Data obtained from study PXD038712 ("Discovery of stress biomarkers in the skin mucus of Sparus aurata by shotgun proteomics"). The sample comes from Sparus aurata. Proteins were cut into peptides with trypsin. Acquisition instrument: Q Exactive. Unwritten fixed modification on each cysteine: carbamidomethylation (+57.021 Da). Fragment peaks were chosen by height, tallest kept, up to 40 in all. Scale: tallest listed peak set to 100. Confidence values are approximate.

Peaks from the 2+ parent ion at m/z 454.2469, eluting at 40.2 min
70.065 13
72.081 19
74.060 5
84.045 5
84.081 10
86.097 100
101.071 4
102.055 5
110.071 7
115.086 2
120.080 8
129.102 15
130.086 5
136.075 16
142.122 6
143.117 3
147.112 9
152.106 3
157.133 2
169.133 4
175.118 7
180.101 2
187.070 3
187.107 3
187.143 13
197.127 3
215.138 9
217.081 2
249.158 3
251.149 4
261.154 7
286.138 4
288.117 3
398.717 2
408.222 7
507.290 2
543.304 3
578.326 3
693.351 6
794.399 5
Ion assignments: 147.112 (y1+); 261.154 (y2+); 408.222 (y3+); 507.290 (y4+); 578.326 (y5+); 693.351 (y6+); 794.399 (y7+); 215.138 (b2+); 129.102 (y1-H2O+); 130.086 (y1-NH3+); 197.127 (b2-H2O+); 187.143 (a2+); 187.070 (DA internal); 217.081 (TD internal); 286.138 (DAV internal); 288.117 (TDA internal); 72.081 (imm(V)); 74.060 (imm(T)); 84.081 (imm(K-NH3)); 86.097 (imm(L/I)); 120.080 (imm(F))
Possible sequences:
1) LTDAVFNK, probability 99%
Modifications: none
Elemental formula: C41H66N10O13
Monoisotopic mass: 906.4811 Da
Error: -2.0 ppm
Share of listed intensity explained: 71%
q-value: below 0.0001
Protein match: SH3 domain containing 21 (sh3d21, A0A671XES5)
Observed mass: 906.479 Da
Order taken from the database: none